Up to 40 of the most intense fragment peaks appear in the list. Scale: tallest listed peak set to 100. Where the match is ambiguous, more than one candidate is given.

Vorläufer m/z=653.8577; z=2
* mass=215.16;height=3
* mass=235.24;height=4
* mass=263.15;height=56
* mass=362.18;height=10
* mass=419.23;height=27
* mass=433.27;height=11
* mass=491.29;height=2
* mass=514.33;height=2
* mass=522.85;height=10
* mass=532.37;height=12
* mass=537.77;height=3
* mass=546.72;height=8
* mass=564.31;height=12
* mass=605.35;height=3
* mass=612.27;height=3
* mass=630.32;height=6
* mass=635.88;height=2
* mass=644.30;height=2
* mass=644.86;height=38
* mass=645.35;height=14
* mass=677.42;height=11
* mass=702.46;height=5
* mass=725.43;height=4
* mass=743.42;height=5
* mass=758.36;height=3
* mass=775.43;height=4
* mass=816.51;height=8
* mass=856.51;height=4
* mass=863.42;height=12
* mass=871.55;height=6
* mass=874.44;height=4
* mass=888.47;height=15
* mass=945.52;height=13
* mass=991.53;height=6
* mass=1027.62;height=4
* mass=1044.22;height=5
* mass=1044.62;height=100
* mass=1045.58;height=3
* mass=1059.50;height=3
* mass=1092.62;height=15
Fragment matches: a2 at 235.24, y2 or b2 at 263.15, b3 at 362.18, y3 at 419.23, b4 at 491.29, y9++ or b9++ at 522.85, y4 at 532.37, b5 at 605.35, b6-H2O at 644.30, parent-H2O++ at 644.86, y6 at 702.46, b7-NH3 at 758.36, b7 at 775.43, y7 at 816.51, b8-NH3 at 871.55, b8 at 888.47, y8 at 945.52, y9 at 1044.62, y9 M+1 at 1045.58
Candidate peptides:
1) VYVENGLLRPF: very strong
Formula: C62H95N15O16 | Monoisotopic mass: 1305.7081 Da | Error: -5.6 ppm | Matched intensity: 70% | Bond coverage: 6 of 10 | Measured neutral mass: 1305.701 Da | Peptide ends: one end was not made by the enzyme | Order taken from the database: V1-Y2, G6-L7, R9-F11

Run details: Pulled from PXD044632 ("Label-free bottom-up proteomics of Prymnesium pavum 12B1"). The origin of the sample is Prymnesium parvum. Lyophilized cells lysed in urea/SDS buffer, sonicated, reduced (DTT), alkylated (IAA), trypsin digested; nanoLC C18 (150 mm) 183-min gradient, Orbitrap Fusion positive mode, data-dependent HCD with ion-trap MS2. Sample details: strain: 12B1; material: lyophilized cell pellet; extract: tryptic peptides (urea/SDS lysate). Proteins were cut into peptides with trypsin. The fragmentation method was CID, and the measurements were made on Orbitrap Fusion. Expect fragment mass errors of up to 0.5 m/z.